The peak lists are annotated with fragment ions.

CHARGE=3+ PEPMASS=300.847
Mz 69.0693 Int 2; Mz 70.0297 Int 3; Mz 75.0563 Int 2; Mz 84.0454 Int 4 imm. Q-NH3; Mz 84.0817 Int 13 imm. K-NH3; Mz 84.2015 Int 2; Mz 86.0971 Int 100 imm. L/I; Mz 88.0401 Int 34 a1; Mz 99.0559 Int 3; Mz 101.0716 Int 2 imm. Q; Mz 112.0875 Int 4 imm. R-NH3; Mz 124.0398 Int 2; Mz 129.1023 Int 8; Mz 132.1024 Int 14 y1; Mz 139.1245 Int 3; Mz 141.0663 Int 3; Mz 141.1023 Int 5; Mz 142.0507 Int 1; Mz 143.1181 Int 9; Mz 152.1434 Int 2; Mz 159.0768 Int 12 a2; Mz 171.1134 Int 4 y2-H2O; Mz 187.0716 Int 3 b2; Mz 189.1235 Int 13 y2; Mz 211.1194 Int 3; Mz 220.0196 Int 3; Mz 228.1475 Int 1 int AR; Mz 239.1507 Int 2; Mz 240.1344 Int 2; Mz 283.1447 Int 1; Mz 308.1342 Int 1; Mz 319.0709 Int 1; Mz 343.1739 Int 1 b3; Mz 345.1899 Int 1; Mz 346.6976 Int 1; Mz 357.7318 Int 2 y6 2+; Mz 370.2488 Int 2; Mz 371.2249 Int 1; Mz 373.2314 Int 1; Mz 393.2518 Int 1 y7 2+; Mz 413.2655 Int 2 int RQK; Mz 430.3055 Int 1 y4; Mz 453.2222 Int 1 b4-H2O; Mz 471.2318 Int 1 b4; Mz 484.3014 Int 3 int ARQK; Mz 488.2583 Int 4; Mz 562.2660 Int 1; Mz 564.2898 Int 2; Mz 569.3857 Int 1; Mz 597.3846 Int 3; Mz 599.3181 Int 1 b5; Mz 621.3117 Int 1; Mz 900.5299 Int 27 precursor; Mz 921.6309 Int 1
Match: DARQKIGL
Probability correct: 99%
Molecular formula: C38H69N13O12
Monoisotopic mass: 899.5189 Da
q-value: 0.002
Protein match: Polymerase delta-interacting protein 3 (POLDIP3, Q9BY77)
Protein positions: 55-62
Order not fixed by the main ion series: none

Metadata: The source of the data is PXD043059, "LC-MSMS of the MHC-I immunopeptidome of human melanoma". Organism of origin: Homo sapiens. Tissue or cell lysis in CHAPS buffer, MHC I immunoprecipitation with W6/32 antibody beads, acid elution, C18 stage-tip peptide isolation; nanoLC-MS/MS on Orbitrap (Q Exactive HF / HF-X), positive mode, data-dependent acquisition. The peptides were not produced by a protease digestion step.